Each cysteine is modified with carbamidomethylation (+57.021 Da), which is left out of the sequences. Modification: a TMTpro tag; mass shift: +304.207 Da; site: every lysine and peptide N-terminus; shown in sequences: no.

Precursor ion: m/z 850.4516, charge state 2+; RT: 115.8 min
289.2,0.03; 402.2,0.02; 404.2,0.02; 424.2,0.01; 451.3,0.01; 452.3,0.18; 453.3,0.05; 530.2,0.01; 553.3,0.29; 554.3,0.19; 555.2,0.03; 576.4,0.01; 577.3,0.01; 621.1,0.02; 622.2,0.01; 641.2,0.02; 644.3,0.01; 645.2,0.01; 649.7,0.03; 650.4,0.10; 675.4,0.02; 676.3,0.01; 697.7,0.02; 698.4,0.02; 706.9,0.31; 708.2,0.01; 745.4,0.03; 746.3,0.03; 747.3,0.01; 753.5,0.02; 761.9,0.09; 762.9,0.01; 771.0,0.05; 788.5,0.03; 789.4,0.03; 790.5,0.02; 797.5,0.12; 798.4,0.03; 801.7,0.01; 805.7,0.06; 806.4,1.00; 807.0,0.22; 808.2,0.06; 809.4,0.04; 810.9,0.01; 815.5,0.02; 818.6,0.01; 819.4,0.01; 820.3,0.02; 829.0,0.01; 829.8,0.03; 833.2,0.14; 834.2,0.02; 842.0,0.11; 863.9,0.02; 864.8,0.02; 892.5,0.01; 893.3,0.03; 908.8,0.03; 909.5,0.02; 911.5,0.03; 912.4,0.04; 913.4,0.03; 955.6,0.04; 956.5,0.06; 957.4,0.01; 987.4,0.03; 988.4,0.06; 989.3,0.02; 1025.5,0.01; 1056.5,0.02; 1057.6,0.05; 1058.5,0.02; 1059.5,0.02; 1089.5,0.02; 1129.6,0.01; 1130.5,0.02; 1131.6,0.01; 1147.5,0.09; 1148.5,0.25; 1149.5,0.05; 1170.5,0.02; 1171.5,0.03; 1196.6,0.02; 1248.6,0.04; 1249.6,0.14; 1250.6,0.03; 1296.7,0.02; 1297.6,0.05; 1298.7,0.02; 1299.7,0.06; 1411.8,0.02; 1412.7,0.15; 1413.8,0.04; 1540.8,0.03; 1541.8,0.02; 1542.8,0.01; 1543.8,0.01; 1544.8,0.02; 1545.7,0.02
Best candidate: FTPGTFTNQIQAA, probability 0.99
Formula: C71[13C]7H119N17[15N]2O23 | Mass error: -0.9 ppm | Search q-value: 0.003 | Stretches of unproven order: G4-F6, N8-Q9, Q11-A13
Annotated peaks: [(289.2, "y3"), (452.3, "b1"), (453.3, "b1 iso1"), (553.3, "b2"), (650.4, "b3"), (745.4, "y7"), (955.6, "b6"), (1056.5, "b7"), (1147.5, "y11"), (1248.6, "y12"), (1298.7, "b9")]

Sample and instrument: The sample originates from Homo sapiens. Biotin-labelled proteins captured on streptavidin magnetic beads, eluted by boiling, digested, TMT labelled, peptides fractionated; LC-MS/MS on Q Exactive Orbitrap. The sample: strain: HEK293; material: streptavidin pulldown of cell lysate; extract: biotinylated proteins (BASU proximity labelling, streptavidin enrichment); mixed conditions: ZIKV sfRNA-BoxB or control RNA motif, Zika virus or mock infection. Enzymatic digestion was performed using trypsin. Instrument: Q Exactive HF (fragmentation by CID). Fragment tolerance: 0.5 m/z.